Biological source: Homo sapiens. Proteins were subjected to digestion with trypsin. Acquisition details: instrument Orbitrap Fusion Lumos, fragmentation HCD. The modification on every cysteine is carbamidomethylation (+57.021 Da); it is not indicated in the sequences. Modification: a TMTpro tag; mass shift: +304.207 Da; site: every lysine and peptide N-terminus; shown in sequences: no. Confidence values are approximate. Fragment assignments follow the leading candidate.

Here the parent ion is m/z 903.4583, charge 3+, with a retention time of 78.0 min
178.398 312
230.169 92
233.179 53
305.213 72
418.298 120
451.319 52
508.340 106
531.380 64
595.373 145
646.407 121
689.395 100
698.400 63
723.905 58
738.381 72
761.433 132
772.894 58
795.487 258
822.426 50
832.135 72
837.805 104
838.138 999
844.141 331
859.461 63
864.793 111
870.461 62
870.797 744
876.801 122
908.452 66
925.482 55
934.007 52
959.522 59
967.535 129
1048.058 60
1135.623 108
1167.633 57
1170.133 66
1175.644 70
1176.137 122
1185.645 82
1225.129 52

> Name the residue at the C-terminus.
Lysine, written K.

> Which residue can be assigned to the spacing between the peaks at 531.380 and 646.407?
The spacing of 115.027 matches aspartate (D), whose residue mass is 115.027.

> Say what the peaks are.
305.213 is cleaved tag | 418.298 is b1 | 451.319 is y1 | 508.340 is y2 | 531.380 is b2 | 595.373 is y3 | 646.407 is b3 | 689.395 is b7-98^2 | 738.381 is b7^2 | 761.433 is b4 | 772.894 is b8-98^2 | 795.487 is y5 | 822.426 is b9-98^2 | 870.797 is precursor-98^3 | 908.452 is b11-98^2 | 925.482 is y12-98^2 | 967.535 is y7 | 1135.623 is y9-98

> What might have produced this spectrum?
1. ILDDS[+79.9663]KDS[+79.9663]VGDSLSGK (99%)

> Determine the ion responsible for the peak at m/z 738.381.
The ion at m/z 738.381 is b7^2, corresponding to the first 7 residues (ILDDSKD), charge 2+.